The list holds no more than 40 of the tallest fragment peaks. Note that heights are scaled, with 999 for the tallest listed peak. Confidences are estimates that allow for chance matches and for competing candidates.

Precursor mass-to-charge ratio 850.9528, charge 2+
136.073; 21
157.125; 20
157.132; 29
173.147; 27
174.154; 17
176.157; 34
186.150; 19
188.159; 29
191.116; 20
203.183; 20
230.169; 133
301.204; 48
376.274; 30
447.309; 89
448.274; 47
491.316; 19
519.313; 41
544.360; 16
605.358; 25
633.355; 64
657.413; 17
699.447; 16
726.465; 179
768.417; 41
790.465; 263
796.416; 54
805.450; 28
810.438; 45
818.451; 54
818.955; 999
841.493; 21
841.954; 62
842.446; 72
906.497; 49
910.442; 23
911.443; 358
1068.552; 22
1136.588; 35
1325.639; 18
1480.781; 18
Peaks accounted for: 376.274 y1 +K[TMT6plex]; 447.309 y2 +A; 790.465 y5 +PM[Oxidation]V; 1068.552 y7 +YD; 301.204 b1 +[TMT6plex]-A; 448.274 b2 +F; 519.313 b3 +A; 633.355 b4 +N; 796.416 b5 +Y; 911.443 b6 +D; 1325.639 b10; 726.465 y5-CH4SO; 841.493 y6-CH4SO; 491.316 a3; 605.358 a4; 768.417 a5; 818.955 precursor-CH4SO²⁺; 841.954 precursor-H2O²⁺; 842.446 precursor-NH3²⁺; 136.073 immonium Y; 230.169 whole tag
Best candidate: [TMT6plex]-AFANYDPM[Oxidation]VAK[TMT6plex]
Reliability: 0.99
Modified residues: a TMT 6/10/11-plex tag on the N-terminus, oxidation on M8 and a TMT 6/10/11-plex tag on K11
Elemental formula: C72[13C]8H123N15[15N]2O21S
Calculated monoisotopic mass: 1699.9009 Da
Precursor error: -5.8 ppm

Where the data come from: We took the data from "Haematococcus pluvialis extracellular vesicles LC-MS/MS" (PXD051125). The sample: organism: Haematococcus pluvialis; material: extracellular vesicles from culture medium; treatment: high light (350 µmol/m2/s) and sodium acetate (45 mM) stress; extract: exosome protein extraction kit, tryptic peptides; method: TMT labelling, HPLC fractionation, LC-MS/MS. The enzyme used for digestion was trypsin.